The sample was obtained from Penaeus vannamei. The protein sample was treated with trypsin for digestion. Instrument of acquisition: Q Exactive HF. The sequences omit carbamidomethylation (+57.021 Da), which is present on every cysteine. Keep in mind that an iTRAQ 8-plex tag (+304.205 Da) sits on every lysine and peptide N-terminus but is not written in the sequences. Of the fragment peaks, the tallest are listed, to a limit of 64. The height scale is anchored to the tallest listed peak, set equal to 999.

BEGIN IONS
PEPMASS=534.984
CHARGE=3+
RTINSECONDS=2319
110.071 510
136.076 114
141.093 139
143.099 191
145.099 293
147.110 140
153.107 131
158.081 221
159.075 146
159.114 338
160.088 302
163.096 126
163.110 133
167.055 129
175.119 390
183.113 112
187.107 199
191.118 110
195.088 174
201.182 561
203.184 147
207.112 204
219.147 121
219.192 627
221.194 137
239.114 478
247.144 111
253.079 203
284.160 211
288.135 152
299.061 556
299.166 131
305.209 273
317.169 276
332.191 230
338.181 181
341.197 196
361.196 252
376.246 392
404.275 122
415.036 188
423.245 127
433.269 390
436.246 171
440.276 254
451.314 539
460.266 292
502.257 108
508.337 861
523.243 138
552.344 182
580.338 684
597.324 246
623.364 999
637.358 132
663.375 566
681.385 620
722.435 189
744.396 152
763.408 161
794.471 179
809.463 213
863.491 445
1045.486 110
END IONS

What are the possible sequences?
  AGFTLSVDGK	99%

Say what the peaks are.
451.314 (y1) | 508.337 (y2) | 623.364 (y3) | 722.435 (y4) | 809.463 (y5) | 376.246 (b1) | 433.269 (b2) | 580.338 (b3) | 681.385 (b4) | 794.471 (b5) | 663.375 (b4-H2O) | 863.491 (b6-H2O) | 552.344 (a3) | 305.209 (intact tag)